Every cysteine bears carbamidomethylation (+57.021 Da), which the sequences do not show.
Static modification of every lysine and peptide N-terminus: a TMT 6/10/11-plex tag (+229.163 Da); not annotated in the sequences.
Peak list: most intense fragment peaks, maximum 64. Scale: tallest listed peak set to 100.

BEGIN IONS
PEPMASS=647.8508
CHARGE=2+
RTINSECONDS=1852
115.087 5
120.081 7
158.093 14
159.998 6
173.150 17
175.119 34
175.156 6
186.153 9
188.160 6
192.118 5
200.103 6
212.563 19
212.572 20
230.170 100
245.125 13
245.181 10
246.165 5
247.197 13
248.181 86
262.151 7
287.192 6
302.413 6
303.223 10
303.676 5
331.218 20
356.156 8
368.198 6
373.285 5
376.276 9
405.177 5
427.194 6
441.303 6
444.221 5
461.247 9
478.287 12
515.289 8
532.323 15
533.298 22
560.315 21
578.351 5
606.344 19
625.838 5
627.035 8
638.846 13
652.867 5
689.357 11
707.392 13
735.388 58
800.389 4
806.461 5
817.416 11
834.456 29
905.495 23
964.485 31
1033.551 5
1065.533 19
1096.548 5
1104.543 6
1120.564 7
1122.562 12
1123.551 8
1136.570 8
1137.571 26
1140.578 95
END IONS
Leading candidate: TFQEVAQSR - high
Formula: C53[13C]4H92N15[15N]O18 | Error: -0.7 ppm | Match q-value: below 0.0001 | Protein match: Small ribosomal subunit protein uS5 (rpsE, Q31L23) | Organism: Synechococcus elongatus | Observed mass: 1293.687 Da
Identified fragments:
* 175.119 = y1
* 262.151 = y2
* 461.247 = y4
* 560.315 = y5
* 689.357 = y6
* 817.416 = y7
* 964.485 = y8
* 331.218 = b1
* 478.287 = b2
* 606.344 = b3
* 735.388 = b4
* 834.456 = b5
* 905.495 = b6
* 1033.551 = b7
* 158.093 = y1-NH3
* 245.125 = y2-NH3
* 444.221 = y4-NH3
* 800.389 = y7-NH3
* 303.223 = a1
* 578.351 = a3
* 707.392 = a4
* 806.461 = a5
* 638.846 = prec-H2O++
* 405.177 = FQE internal
* 120.081 = imm F
* 230.170 = cleaved tag

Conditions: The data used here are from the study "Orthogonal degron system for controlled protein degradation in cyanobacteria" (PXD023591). The origin of the sample is Synechococcus elongatus PCC 7942 = FACHB-805. The sample: strain: PCC 7942; method: TMT labelling, nanoLC-MS/MS Q Exactive HF-X, HCD DDA; mixed conditions: uninduced, 2 h induced, 4 h induced degron system (3 replicates each). Enzyme used for proteolysis: trypsin.